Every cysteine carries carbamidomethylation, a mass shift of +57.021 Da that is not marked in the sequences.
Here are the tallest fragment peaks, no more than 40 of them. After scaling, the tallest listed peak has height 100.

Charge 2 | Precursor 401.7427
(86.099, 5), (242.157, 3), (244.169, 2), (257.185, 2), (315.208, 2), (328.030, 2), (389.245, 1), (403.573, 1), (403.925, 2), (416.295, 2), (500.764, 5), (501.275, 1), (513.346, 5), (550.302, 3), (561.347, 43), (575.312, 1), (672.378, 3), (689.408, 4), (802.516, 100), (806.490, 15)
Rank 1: LQFVAPK
Est. probability: 95%
Chemical formula: C39H63N9O9
Share of listed intensity explained: 29%
Bond coverage: 4 of 6
Protein: Periplasmic binding protein (artJ, A0A448BU75)
Protein positions: 113-119
Organism: Pseudomonas fluorescens
Neutral mass: 801.471 Da
Order taken from the database: F3-V4, P6-K7
Identified fragments: 561.347 [y5]; 86.099 [imm(L/I)]; 689.408 [y6]; 672.378 [y6-NH3]; 315.208 [y3]; 244.169 [y2]

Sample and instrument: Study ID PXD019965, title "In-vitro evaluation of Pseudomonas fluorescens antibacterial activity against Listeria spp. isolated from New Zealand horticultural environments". The analysed material came from Pseudomonas fluorescens. Pseudomonas fluorescens isolates from an apple packhouse that inhibit Listeria on solid media were profiled by whole-cell lysate proteomics to compare secretion system proteins, especially the type VI secretion system, among strains. Four strains were analysed. Sample conditions: material: cells; medium: BHI broth; time: 24 h growth; extract: whole-cell lysate, tryptic digest. Peptides were produced with trypsin as the protease. Instrument used: TripleTOF 6600.